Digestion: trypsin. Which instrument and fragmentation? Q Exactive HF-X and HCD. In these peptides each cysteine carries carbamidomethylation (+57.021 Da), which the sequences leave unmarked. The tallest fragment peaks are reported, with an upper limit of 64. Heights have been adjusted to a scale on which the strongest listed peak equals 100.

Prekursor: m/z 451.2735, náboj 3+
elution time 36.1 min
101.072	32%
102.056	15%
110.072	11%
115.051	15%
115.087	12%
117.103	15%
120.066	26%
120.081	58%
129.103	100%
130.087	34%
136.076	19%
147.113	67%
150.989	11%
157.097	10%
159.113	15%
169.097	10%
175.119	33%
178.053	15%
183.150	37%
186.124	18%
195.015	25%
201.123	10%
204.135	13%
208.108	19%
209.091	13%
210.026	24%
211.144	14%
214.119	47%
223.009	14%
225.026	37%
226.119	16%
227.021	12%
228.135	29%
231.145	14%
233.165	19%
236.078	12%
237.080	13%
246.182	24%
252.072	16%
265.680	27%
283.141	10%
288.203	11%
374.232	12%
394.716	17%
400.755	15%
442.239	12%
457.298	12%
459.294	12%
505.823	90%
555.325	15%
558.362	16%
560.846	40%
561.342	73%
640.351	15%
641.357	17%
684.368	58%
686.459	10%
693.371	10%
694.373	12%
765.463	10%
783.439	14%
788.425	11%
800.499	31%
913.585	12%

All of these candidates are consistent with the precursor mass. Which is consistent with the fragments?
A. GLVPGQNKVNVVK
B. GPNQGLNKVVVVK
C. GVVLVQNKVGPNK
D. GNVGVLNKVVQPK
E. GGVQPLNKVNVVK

E, i.e. GGVQPLNKVNVVK.

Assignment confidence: very strong
Interpreted peaks: 147.11 y1, 246.18 y2, 459.29 y4, 558.36 y5, 686.46 y6, 800.50 y7, 400.76 y7²⁺, 913.59 y8, 457.30 y8²⁺, 505.82 y9²⁺, 115.05 b2, 214.12 b3, 129.10 y1-H2O, 130.09 y1-NH3, 561.34 y10-NH3²⁺, 186.12 a3, 101.07 immonium Q